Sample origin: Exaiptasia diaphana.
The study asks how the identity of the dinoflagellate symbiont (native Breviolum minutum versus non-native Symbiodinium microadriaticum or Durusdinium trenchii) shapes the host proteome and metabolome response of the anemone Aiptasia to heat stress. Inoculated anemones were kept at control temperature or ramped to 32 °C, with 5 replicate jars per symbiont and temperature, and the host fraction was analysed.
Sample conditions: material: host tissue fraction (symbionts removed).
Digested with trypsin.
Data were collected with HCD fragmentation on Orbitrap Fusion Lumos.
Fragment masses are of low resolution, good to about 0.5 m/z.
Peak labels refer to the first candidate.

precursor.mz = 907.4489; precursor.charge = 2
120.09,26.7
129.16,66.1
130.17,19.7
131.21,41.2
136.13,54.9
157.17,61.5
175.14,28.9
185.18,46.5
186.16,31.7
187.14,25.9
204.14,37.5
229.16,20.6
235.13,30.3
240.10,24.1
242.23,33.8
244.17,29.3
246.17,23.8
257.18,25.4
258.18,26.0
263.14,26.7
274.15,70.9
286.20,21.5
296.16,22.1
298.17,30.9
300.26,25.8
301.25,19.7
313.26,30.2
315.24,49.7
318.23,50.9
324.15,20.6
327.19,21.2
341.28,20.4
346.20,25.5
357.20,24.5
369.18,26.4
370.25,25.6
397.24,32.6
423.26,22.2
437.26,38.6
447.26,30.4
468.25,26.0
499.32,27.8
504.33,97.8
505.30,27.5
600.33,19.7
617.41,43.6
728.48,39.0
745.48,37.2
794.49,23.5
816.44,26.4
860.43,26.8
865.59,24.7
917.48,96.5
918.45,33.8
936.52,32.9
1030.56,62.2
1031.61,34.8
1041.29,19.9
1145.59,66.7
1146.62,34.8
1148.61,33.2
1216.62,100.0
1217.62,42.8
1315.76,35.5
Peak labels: 1216.62 y12 | 504.33 y5 | 917.48 y9 | 1145.59 y11 | 1030.56 y10 | 157.17 a2 | 318.23 y3 | 185.18 b2 | 617.41 y6 | 1217.62 y12 iso1 | 204.14 y1 | 745.48 y7 | 1315.76 y13 | 1031.61 y10 iso1 | 1146.62 y11 iso1 | 918.45 y9 iso1 | 936.52 b10-H2O | 447.26 y4 | 313.26 b3 | 244.17 y2-NH3 | 499.32 b5 | 505.30 y5 iso1 | 860.43 y8 | 300.26 y3-H2O | 370.25 b4 | 296.16 b3-NH3 | 600.33 y6-NH3
Assignment: ALQGEVADLGDQLGEGGK[+57.0215]
Match confidence: 25%
Other possibilities: ALQGEVADLGDQLGE[+57.0215]GGK - 20%